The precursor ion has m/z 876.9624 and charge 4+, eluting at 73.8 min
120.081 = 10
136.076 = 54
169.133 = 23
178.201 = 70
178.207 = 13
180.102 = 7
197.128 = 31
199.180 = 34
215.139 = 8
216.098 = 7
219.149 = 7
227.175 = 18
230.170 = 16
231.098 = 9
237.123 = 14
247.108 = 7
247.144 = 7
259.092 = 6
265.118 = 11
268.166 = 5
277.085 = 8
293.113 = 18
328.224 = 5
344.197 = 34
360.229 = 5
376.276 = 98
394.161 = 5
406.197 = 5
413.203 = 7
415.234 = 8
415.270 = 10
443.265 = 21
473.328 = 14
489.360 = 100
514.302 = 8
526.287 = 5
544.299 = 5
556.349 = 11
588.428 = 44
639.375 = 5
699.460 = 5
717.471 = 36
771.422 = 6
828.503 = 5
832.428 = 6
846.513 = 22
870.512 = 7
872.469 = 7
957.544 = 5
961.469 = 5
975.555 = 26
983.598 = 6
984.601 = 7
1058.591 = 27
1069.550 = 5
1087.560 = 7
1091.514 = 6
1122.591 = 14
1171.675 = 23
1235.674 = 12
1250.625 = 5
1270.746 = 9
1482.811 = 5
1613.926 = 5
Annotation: 376.276 y1 +K(tmt), 489.360 y2 +L, 588.428 y3 +V, 717.471 y4 +E, 846.513 y5 +E, 975.555 y6 +E, 1122.591 y7 +M(ox), 1235.674 y8 +L, 227.175 b2 +II, 328.224 b3 +T, 544.299 b5 +ES, 771.422 b7 +LN, 872.469 b8 +T, 1087.560 b10 +SQ, 1250.625 b11 +Y, 699.460 y4-H2O, 828.503 y5-H2O, 957.544 y6-H2O, 1058.591 y7-CH4SO, 1171.675 y8-CH4SO, 1270.746 y9-CH4SO, 1613.926 y12-CH4SO, 526.287 b5-H2O, 639.375 b6-H2O, 1069.550 b10-H2O, 199.180 a2, 169.133 internal-PV-CO, 197.128 internal-PV, 215.139 internal-IT, 216.098 internal-NT, 219.149 internal-VF-CO, 231.098 internal-TE, 237.123 internal-YT-CO, 247.108 internal-YT-H2O, 247.144 internal-VF, 259.092 internal-EE, 265.118 internal-YT, 268.166 internal-APV, 277.085 internal-M(ox)E, 293.113 internal-YE, 344.197 internal-PVF, 360.229 internal-FVL, 394.161 internal-TYE, 406.197 internal-YEI, 415.234 internal-APVF, 443.265 internal-PVFV, 556.349 internal-PVFVL, 120.081 imm F, 136.076 imm Y, 230.170 cleaved tag
Potential peptides: {"IITESLNTSQYTYEIAPVFVLM(ox)EEEVLK(tmt)": "99%"}
PTMs: oxidation on M22 and a TMT 6/10/11-plex tag on K28
Chemical formula: C157[13C]4H255N32[15N]O51S
Monoisotopic mass: 3503.8200 Da
Error: +0.1 ppm
Share of listed intensity explained: 84%
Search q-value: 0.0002
Organism: Mus musculus
Observed mass: 3503.820 Da

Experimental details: The sample under study is from Mus musculus. The peptides result from digestion with trypsin. The measurements used Orbitrap Fusion Lumos as the mass spectrometer and HCD for fragmentation.